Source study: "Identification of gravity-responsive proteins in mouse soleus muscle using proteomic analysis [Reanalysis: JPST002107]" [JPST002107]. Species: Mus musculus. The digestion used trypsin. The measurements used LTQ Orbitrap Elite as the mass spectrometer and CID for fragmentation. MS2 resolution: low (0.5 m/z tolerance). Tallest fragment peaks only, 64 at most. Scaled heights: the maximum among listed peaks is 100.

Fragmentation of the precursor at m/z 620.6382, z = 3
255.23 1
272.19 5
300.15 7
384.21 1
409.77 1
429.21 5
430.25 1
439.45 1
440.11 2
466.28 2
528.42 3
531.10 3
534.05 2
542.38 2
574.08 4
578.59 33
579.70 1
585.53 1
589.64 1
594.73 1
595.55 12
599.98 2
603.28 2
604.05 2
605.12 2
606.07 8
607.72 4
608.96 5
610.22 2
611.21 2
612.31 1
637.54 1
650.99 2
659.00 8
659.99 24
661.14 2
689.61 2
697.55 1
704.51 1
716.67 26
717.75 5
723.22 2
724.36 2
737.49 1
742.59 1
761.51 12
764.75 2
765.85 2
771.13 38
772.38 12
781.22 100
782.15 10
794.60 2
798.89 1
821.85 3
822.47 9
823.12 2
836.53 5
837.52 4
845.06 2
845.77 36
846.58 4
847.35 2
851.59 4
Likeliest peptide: (+57.02)-IEELEEEIEAERASR 75%; alternatively IE(+57.02)ELEEEIEAERASR 10%
The fragments leave the site open.
Measured neutral mass: 1858.893 Da
Interpreted peaks for the leading candidate: 272.19 a2; 300.15 b2; 429.21 b3; 430.25 b3 iso1; 531.10 y9 2+; 595.55 y10 2+; 659.99 y11 2+; 716.67 y12 2+; 781.22 y13 2+; 845.77 y14 2+